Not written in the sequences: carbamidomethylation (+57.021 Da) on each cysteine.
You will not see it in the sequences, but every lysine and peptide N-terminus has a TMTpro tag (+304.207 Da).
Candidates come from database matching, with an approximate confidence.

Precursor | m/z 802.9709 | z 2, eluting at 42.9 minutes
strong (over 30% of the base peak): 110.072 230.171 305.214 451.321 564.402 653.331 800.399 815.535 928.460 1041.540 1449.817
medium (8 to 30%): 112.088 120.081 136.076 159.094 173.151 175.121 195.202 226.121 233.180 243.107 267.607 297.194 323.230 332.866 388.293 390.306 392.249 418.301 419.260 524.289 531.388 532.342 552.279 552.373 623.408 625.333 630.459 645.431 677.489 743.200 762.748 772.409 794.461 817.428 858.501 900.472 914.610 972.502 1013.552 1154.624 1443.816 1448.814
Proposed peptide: SCTFQLLK (very strong, 99%)
Molecular formula: C60[13C]14H123N13[15N]4O19S
Mass error: +1.2 ppm
Intensity explained: 45%
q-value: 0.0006
Organism: Mus musculus
Order not shown by the fragments: none
Assignments: 120.081 = F immonium; 305.214 = tag ion; 392.249 = b1; 451.321 = y1; 524.289 = a2; 552.279 = b2; 564.402 = y2; 625.333 = a3; 653.331 = b3; 677.489 = y3; 794.461 = parent-NH3++; 800.399 = b4; 928.460 = b5; 1013.552 = a6; 1041.540 = b6; 1154.624 = b7

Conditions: Species of origin: Mus musculus. Sample conditions: material: medial prefrontal cortex. Cleavage enzyme: trypsin. MS/MS acquired on Orbitrap Fusion Lumos.